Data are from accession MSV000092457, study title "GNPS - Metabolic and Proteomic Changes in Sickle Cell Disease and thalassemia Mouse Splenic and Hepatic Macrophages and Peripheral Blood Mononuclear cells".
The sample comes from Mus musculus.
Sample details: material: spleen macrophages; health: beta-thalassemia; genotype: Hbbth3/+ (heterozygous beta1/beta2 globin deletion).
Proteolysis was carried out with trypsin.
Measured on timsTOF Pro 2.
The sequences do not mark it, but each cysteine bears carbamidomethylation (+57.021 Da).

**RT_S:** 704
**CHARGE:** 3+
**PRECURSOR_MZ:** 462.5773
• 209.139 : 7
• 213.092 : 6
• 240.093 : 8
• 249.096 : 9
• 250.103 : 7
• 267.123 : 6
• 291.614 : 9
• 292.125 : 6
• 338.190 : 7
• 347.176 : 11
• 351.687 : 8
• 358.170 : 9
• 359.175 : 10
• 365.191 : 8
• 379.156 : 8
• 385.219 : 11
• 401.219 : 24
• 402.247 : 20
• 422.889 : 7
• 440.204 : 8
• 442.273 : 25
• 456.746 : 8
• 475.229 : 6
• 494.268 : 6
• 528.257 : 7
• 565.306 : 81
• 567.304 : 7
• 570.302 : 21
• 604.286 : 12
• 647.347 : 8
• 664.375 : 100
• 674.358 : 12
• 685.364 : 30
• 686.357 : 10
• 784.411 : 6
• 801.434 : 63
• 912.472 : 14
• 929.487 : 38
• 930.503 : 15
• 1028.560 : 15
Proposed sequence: TQQVQHVYQVR (confidence 99%)
Calculated mass: 1384.7211 Da | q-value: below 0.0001 | Protein's organism: Mus musculus | Neutral mass: 1384.710 Da
Peaks accounted for: 358.170 -> b3, 365.191 -> VQH internal, 385.219 -> y3-NH3, 401.219 -> y6++, 402.247 -> y3, 528.257 -> QHVY internal, 565.306 -> y4, 570.302 -> y9-NH3++, 647.347 -> y5-NH3, 664.375 -> y5, 784.411 -> y6-NH3, 801.434 -> y6, 912.472 -> y7-NH3, 929.487 -> y7, 1028.560 -> y8